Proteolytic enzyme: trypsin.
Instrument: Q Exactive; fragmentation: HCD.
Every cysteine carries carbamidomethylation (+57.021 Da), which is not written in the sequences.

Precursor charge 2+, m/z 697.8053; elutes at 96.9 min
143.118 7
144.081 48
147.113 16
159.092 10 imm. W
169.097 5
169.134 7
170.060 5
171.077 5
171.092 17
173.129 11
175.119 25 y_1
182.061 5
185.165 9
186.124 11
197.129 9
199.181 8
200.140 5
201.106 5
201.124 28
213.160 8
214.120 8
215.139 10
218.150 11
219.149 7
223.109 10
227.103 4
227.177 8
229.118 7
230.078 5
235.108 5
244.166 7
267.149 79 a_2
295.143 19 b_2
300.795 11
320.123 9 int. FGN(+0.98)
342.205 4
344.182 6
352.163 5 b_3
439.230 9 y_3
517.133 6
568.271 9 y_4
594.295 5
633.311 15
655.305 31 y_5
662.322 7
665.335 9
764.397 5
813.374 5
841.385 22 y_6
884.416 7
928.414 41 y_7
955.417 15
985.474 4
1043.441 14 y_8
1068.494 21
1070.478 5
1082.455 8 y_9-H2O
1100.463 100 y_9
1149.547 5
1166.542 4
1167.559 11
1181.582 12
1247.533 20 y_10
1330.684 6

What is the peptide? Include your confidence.
FFGN(+0.98)SWSETYR - 0.99

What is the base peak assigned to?
m/z 1100.463 = y_9; the last 9 residues (GNSWSETYR), charge 1+.